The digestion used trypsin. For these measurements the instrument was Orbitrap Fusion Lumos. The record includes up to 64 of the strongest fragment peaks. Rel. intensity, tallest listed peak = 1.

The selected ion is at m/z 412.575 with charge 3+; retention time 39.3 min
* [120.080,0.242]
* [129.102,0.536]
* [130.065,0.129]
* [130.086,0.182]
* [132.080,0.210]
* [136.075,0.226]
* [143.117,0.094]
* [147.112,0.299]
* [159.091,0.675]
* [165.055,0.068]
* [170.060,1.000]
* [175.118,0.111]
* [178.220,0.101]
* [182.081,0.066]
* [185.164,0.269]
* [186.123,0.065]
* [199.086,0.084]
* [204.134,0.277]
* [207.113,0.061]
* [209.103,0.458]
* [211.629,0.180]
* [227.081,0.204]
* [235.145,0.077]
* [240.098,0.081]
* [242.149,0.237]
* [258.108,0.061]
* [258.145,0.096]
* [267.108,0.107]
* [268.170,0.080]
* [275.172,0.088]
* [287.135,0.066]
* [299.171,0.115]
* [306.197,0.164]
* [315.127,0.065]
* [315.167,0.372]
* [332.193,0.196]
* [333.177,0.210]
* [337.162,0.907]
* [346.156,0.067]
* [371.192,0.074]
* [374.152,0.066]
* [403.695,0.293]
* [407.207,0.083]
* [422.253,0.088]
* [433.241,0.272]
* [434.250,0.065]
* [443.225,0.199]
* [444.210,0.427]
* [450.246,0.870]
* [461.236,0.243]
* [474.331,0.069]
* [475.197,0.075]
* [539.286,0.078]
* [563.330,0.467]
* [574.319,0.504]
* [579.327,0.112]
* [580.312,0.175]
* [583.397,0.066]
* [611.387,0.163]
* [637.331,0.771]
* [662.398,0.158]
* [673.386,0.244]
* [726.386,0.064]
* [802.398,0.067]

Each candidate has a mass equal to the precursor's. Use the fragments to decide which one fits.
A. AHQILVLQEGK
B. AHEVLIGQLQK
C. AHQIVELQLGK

A, that is, AHQILVLQEGK.

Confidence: high, 99%
Fragment assignments: 147.112 (y1) | 204.134 (y2) | 333.177 (y3) | 461.236 (y4) | 574.319 (y5) | 673.386 (y6) | 209.103 (b2) | 337.162 (b3) | 450.246 (b4) | 563.330 (b5) | 662.398 (b6) | 129.102 (y1-H2O) | 130.086 (y1-NH3) | 186.123 (y2-H2O) | 315.167 (y3-H2O) | 443.225 (y4-H2O) | 444.210 (y4-NH3) | 422.253 (a4) | 240.098 (internal QE-H2O) | 242.149 (internal QI) | 258.108 (internal QE) | 315.127 (internal QEG) | 371.192 (internal LQE)